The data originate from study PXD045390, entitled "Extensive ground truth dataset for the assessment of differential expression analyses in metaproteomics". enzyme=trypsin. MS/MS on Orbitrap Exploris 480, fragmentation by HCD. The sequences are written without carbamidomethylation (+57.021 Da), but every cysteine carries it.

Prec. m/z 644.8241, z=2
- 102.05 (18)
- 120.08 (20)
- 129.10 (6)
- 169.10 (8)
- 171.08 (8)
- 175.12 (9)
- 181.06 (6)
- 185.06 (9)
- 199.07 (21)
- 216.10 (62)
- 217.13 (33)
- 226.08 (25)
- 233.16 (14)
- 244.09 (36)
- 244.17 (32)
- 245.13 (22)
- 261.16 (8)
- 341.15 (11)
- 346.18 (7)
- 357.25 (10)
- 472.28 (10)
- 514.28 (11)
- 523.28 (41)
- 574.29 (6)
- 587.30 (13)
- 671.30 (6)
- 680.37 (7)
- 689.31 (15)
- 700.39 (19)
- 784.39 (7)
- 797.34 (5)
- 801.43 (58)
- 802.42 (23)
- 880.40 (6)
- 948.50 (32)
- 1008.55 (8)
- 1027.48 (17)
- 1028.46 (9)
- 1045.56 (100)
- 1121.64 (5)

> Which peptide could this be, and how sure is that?
NEPFTLDDLPK
Conf.: 99%
Alternative assignments: n/a

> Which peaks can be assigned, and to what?
1045.56 → y9
216.10 → a2
801.43 → y7
523.28 → y9++
244.09 → b2
217.13 → internal-PF-CO
244.17 → y2
948.50 → y8
226.08 → b2-H2O
245.13 → internal-PF
120.08 → F immonium
700.39 → y6
102.05 → E immonium
1027.48 → b9-H2O
689.31 → internal-PFTLDD
587.30 → y5
341.15 → b3
514.28 → y9-H2O++
357.25 → y3
472.28 → y4
1028.46 → b9-NH3
346.18 → internal-PFT
574.29 → internal-PFTLD
129.10 → y1-H2O

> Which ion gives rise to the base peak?
Ion: y9. m/z: 1045.56. Corresponds to the last 9 residues (PFTLDDLPK), charge 1+.

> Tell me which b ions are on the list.
b2 and b3.